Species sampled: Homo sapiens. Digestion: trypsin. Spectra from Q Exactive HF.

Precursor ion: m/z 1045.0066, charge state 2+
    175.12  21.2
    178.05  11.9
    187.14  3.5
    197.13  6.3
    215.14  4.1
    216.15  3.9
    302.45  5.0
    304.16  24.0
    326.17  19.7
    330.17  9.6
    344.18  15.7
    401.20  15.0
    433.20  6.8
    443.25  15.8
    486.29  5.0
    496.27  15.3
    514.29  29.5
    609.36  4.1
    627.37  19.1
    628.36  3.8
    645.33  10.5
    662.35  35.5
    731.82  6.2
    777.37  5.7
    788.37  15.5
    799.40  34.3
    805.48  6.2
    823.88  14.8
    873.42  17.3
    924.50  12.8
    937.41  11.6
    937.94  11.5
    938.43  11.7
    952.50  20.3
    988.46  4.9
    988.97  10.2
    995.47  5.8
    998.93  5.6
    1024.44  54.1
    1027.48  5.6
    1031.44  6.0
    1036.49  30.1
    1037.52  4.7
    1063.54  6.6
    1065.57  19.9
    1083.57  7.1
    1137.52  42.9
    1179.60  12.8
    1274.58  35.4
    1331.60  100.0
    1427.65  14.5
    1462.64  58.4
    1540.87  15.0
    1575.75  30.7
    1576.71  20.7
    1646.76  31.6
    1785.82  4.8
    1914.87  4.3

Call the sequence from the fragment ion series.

The neutral mass of the precursor (m/z 1045.0066, 2+) is 2087.999 Da.

y ions, from the C-terminus, starting at water plus a proton (19.018):
y1 175.12: +156.10 = R
y2 304.16: +129.04 = E
y3 433.20: +129.04 = E
y5 662.35: +229.15 = a gap that could be K + T
y6 777.37: +115.02 = D
y7 937.41: +160.04 = C(+57.02)
y8 1024.44: +87.03 = S
y9 1137.52: +113.08 = L/I
y10 1274.58: +137.06 = H
y11 1331.60: +57.02 = G
y12 1462.64: +131.04 = M
y14 1646.76: +184.12 = a gap that could be A + L/I
Gap between the last y ion and the whole peptide (MH+): 442.25 = a gap, left open

The b-ion series, read from the N-terminus, with a start of 1.007 (one proton):
b2 215.14: +214.13 = a gap that could be L/I + T
b3 344.18: +129.04 = E
b4 443.25: +99.07 = V
b5 514.29: +71.04 = A
b6 627.37: +113.08 = L/I
b? 952.50: +325.13 = a gap, left open
b? 1065.57: +113.07 = L/I
b? 1914.87: +849.30 = a gap, left open
Last b -> MH+ - H2O (whole peptide): 156.13 = R

Combined: [gap 214.13]EVALMGHLSC(+57.02)D[gap 229.15]EER. These steps give only the mass of each gap. Each L may be isoleucine.

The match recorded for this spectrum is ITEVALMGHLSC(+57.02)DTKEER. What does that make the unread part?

214.13: IT, 214.132 by calculation
229.15: TK, 229.143 by calculation
The whole peptide comes to 2087.998 Da, against 2087.999 measured.

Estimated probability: 0.99
Peak labels: 1331.60 (y11) | 1462.64 (y12) | 1024.44 (y8) | 1137.52 (y9) | 662.35 (y5) | 1274.58 (y10) | 1646.76 (y14) | 1036.49 (prec-NH3++) | 514.29 (b5) | 304.16 (y2) | 175.12 (y1) | 952.50 (b9) | 1065.57 (b10) | 326.17 (b3-H2O) | 627.37 (b6) | 873.42 (y15++) | 443.25 (b4) | 344.18 (b3) | 788.37 (y13++) | 496.27 (b5-H2O) | 401.20 (internal TEVA) | 823.88 (y14++) | 924.50 (a9) | 937.41 (y7) | 937.94 (y16++) | 645.33 (y5-NH3) | 988.97 (y17++ isotope) | 330.17 (internal TEV) | 433.20 (y3) | 197.13 (b2-H2O) | 731.82 (y12++) | 777.37 (y6) | 486.29 (a5) | 988.46 (y17++) | 1914.87 (b17) | 215.14 (b2) | 609.36 (b6-H2O) | 187.14 (a2)